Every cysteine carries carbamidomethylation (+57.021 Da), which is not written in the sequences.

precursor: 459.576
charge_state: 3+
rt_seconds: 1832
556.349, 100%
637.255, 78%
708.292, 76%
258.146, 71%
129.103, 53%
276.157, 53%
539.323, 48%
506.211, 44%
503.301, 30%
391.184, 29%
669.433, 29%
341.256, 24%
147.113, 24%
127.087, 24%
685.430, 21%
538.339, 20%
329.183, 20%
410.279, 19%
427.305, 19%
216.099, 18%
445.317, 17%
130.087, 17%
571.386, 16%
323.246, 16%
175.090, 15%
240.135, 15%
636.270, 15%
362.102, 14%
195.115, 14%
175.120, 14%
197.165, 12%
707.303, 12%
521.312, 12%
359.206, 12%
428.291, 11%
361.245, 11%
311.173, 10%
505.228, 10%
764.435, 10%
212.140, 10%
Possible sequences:
#1 KVISQIAMN(deam)DEK - confident, 99%
Monoisotopic mass: 1375.7017 Da
Intensity explained: 73%
Backbone bonds with an ion: 9 of 11
Protein: Sodium-dependent phosphate transport protein 2B (SLC34A2, O95436)
Taxon: Homo sapiens
Order not fixed by the main ion series: K1-I3
Annotated peaks:
mz,ion
147.113,y1
276.157,y2
391.184,y3
506.211,y4
637.255,y5
708.292,y6
341.256,b3
428.291,b4
556.349,b5
669.433,b6
129.103,y1-H2O
130.087,y1-NH3
258.146,y2-H2O
323.246,b3-H2O
410.279,b4-H2O
538.339,b5-H2O
539.323,b5-NH3
216.099,int. SQ
311.173,int. ISQ-H2O
329.183,int. ISQ
362.102,int. MN(deam)D

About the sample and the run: Species: Homo sapiens. Digestion was done with trypsin. Fragmentation mode: HCD.